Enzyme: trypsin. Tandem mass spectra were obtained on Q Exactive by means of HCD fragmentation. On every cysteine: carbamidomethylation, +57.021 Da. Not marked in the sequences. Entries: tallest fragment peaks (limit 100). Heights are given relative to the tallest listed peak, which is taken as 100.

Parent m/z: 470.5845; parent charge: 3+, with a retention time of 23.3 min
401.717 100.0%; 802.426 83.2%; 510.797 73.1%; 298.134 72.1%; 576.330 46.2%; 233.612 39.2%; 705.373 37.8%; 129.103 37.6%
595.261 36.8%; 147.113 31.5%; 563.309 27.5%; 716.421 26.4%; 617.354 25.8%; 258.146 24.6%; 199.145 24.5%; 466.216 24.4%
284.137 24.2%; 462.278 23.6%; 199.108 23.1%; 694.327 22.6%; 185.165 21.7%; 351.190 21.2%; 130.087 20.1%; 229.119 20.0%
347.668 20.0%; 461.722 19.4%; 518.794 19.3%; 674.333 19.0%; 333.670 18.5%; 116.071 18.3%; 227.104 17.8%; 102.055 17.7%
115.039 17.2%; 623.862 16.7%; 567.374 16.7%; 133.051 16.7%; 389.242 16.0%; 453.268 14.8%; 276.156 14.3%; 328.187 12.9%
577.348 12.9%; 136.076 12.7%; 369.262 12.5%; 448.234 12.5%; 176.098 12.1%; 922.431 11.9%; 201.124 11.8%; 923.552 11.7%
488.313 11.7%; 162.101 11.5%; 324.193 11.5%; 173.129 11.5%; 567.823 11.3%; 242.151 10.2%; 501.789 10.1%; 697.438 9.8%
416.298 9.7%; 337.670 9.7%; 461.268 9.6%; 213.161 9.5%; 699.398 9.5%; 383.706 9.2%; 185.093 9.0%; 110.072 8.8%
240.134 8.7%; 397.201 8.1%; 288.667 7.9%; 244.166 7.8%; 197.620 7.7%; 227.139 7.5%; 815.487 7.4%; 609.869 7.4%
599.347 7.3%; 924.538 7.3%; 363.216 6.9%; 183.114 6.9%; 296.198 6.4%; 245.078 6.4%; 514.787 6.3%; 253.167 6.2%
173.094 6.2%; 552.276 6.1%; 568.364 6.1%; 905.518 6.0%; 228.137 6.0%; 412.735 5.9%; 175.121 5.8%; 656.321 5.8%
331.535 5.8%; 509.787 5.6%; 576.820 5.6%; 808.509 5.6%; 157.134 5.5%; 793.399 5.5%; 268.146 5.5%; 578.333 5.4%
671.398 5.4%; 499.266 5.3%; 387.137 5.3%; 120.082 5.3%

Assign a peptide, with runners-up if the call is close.
- RGHDEVVEVIEK (near certain, 99%)

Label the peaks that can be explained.
* 102.055 = imm(E)
* 110.072 = imm(H)
* 129.103 = y1-H2O
* 130.087 = y1-NH3
* 147.113 = y1
* 176.098 = b3++
* 233.612 = b4++
* 258.146 = y2-H2O
* 276.156 = y2
* 298.134 = b5++
* 328.187 = int(EVV)
* 347.668 = b6++
* 351.190 = b3
* 389.242 = y3
* 397.201 = b7++
* 461.722 = b8++
* 466.216 = b4
* 488.313 = y4
* 595.261 = b5
* 599.347 = y5-H2O
* 617.354 = y5
* 694.327 = b6
* 699.398 = y6-NH3
* 705.373 = precursor++
* 716.421 = y6
* 793.399 = b7
* 815.487 = y7

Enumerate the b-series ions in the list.
b3, b4, b5, b6, b7 and b8.